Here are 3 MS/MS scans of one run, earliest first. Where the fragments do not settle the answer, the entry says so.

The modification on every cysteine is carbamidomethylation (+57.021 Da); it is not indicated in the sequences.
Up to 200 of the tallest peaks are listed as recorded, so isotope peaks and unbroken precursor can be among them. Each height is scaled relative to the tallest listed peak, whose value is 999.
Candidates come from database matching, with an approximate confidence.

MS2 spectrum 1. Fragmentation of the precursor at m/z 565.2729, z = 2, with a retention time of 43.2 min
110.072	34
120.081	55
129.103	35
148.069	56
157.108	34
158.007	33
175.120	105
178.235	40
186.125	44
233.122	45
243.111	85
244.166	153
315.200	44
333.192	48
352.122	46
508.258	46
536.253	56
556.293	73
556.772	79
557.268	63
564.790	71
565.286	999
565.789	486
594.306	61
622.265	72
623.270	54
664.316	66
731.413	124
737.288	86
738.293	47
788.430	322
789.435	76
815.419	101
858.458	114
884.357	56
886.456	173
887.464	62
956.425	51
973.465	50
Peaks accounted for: 175.12 [y1], 594.31 [y5], 536.25 [b4], 157.11 [y1-H2O], 956.43 [y8-NH3], 120.08 [Imm-F]
First choice: RYTDSAFNR
Confidence: 50%
Also possible: another sequence or form, probability 50%

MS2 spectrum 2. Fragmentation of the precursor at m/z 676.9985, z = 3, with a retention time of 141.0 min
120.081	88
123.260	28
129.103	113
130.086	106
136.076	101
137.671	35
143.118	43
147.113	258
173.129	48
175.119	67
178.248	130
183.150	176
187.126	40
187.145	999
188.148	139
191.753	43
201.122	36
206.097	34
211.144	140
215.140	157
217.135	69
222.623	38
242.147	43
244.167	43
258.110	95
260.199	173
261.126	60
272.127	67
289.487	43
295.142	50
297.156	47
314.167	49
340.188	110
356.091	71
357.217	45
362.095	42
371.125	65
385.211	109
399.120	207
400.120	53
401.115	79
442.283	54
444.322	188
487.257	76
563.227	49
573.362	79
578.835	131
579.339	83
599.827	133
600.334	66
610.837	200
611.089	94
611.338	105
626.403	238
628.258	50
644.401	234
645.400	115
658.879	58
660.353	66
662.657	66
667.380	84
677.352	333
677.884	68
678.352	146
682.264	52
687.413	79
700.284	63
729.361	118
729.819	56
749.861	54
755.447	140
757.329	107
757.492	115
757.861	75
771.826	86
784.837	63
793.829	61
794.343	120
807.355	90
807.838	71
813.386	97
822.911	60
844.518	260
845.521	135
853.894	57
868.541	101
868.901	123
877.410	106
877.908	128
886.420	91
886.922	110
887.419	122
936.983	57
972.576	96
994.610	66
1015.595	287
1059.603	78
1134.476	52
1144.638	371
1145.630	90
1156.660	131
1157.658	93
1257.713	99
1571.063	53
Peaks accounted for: no ion series assigned
First choice: no peptide assigned

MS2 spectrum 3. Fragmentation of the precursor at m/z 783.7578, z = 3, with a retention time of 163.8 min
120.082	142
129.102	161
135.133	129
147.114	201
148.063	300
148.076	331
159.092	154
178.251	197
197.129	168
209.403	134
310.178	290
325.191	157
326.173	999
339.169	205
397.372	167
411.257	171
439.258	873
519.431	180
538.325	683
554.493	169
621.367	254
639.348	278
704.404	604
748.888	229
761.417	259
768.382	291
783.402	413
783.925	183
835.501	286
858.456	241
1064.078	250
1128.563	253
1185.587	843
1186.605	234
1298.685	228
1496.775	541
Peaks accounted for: no ion series assigned
First choice: no confident match

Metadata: Taxon: Caenorhabditis elegans. The study asks how two protective Pseudomonas isolates from the natural C. elegans microbiota change the host proteome. Wild-type worms were raised on peptone-free medium plates with lawns of P. lurida MYb11, P. fluorescens MYb115 or the control E. coli OP50, and were harvested as young adults, with four biological replicates per diet. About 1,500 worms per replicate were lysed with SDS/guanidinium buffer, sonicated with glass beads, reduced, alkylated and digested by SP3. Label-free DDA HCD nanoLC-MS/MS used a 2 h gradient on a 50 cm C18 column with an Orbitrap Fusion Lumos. Experimental condition: material: whole body; genotype: wild type; treatment: Pseudomonas lurida MYb11; time: 12 h post L4 (young adult); medium: peptone-free medium plates. Protease for the digest: trypsin. Fragmentation: HCD; instrument: Orbitrap Fusion Lumos.